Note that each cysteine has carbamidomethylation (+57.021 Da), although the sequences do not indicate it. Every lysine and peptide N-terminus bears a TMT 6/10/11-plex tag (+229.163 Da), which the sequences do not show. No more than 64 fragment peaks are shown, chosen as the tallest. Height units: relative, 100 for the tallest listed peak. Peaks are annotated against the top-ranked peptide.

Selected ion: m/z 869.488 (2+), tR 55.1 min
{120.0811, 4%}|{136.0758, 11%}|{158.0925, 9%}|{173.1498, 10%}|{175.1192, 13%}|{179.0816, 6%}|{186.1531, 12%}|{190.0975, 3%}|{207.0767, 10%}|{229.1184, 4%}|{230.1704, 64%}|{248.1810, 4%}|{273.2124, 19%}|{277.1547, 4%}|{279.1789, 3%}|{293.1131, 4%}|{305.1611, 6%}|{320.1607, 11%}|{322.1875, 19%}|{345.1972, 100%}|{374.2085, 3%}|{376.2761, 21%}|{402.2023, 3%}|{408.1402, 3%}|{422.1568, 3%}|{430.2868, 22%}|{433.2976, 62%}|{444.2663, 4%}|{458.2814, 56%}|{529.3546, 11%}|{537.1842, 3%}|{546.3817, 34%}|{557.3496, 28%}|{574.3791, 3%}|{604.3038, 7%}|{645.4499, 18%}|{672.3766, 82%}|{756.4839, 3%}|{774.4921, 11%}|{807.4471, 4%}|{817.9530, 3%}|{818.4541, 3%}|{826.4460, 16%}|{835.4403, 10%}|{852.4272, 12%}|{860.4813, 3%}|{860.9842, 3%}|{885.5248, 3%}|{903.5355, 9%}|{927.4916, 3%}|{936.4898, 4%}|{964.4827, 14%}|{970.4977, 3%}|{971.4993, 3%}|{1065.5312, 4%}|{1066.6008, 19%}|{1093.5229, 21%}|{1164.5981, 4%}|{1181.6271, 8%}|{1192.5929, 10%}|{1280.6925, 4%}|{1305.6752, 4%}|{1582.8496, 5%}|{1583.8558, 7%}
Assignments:
ion	m/z
imm(Y)	136.0758
internal EV	229.1184
whole tag	230.1704
internal YE	293.1131
b(1)	345.1972
y(1)	376.2761
internal DYE	408.1402
internal YEE	422.1568
a(2)	430.2868
y(2)	433.2976
b(2)	458.2814
a(3)	529.3546
internal DYEE	537.1842
y(3)	546.3817
b(3)	557.3496
y(4)	645.4499
b(4)	672.3766
y(5)-H2O	756.4839
y(5)	774.4921
a(5)	807.4471
b(5)	835.4403
p-H2O 2+	860.4813
p-H2O 2+ isotope	860.9842
y(6)-H2O	885.5248
y(6)	903.5355
a(6)	936.4898
b(6)	964.4827
a(7)	1065.5312
y(7)	1066.6008
b(7)	1093.5229
y(8)-NH3	1164.5981
y(8)	1181.6271
b(8)	1192.5929
y(9)	1280.6925
b(9)	1305.6752
Match: DLVDYEEVLGK, 0.99
Modifications: only the fixed ones
Molecular formula: C73[13C]8H130N14[15N]2O25
Matched intensity: 76%
From protein: Aspartyl/asparaginyl beta-hydroxylase (Asph, Q8BSY0)
Protein positions: 85-95
Measured neutral mass: 1736.961 Da

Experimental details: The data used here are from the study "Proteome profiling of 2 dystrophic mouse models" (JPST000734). Organism of origin: Mus musculus. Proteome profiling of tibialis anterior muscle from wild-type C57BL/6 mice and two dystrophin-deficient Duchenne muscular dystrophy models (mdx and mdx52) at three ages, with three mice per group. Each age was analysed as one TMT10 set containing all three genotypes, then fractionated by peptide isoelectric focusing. The sample: strain: C57BL/6 background; material: tibialis anterior muscle; health: mixed: healthy and Duchenne muscular dystrophy models; time: 80 weeks of age; multiplexed genotypes: wild type, mdx, mdx52 (3 mice each); fraction: IEF fraction 10. Protease for the digest: trypsin. Acquisition details: instrument Q Exactive, fragmentation HCD.